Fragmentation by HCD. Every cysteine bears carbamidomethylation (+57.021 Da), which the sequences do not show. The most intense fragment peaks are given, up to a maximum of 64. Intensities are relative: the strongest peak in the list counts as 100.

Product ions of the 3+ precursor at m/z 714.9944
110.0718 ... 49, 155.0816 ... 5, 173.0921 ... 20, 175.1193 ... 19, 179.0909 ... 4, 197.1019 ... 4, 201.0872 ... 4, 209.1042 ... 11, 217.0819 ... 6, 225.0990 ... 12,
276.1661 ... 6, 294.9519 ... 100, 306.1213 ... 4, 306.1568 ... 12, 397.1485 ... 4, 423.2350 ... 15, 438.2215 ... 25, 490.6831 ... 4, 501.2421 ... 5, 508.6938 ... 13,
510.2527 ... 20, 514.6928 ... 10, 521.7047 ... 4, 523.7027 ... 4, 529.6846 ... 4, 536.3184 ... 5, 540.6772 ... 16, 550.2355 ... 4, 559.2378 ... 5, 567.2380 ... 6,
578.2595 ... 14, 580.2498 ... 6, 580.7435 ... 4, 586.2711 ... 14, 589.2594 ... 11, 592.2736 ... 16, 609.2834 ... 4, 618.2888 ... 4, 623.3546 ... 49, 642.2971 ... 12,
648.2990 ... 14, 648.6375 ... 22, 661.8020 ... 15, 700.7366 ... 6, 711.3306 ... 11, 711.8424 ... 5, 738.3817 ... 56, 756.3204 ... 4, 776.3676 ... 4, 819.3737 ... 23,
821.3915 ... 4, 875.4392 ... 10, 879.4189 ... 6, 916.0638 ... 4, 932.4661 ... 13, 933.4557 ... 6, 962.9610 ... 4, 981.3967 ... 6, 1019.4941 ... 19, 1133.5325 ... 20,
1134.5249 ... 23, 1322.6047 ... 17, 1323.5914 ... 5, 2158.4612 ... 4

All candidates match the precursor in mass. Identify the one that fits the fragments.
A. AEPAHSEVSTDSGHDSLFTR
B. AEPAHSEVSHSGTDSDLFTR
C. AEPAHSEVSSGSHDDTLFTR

A, namely AEPAHSEVSTDSGHDSLFTR.

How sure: 0.99
Identified fragments: y1+ +R (175.1193), y2+ +T (276.1661), y3+ +F (423.2350), y4+ +L (536.3184), y5+ +S (623.3546), y6+ +D (738.3817), y7+ +H (875.4392), y7++ (438.2215), y8+ +G (932.4661), y9+ +S (1019.4941), y9++ (510.2527), y10+ +D (1134.5249), y11++ +T (618.2888), y12+ +S (1322.6047), y12++ (661.8020), y13++ +V (711.3306), y15++ +SE (819.3737), y18+++ +PAH (648.2990), b2+ +AE (201.0872), b8+ (821.3915), y9-H2O++ (501.2421), y11-H2O++ (609.2834), y18-H2O++ (962.9610), a2+ (173.0921), int(HS-CO) (197.1019), int(AH) (209.1042), int(SE) (217.0819), int(HS) (225.0990), int(PAH) (306.1568), int(DSGH) (397.1485), immonium H (110.0718), y18+++ 13C (648.6375)